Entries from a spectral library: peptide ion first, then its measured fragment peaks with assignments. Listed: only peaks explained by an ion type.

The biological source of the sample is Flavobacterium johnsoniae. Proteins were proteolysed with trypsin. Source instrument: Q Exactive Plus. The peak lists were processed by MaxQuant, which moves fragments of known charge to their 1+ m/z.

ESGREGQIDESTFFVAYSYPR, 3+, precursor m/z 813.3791
175.119: 15 = y1;
229.117: 6 = internal ID;
245.076: 11 = internal DE;
255.145: 9 = y2-NH3;
272.173: 9 = y2;
295.143: 9 = internal FF;
435.235: 11 = y3;
522.268: 26 = y4;
685.328: 63 = y5;
718.815: 7 = b13^2+;
726.315: 11 = b7-H2O;
744.327: 15 = b7;
756.365: 100 = y6;
839.393: 11 = b8-H2O;
855.434: 74 = y7;
857.423: 16 = b8;
954.423: 7 = b9-H2O;
972.439: 14 = b9;
1002.503: 67 = y8;
1083.479: 5 = b10-H2O;
1101.483: 7 = b10;
1149.567: 38 = y9;
1289.574: 8 = b12;
1337.656: 6 = y11
Chance of being right: 0.99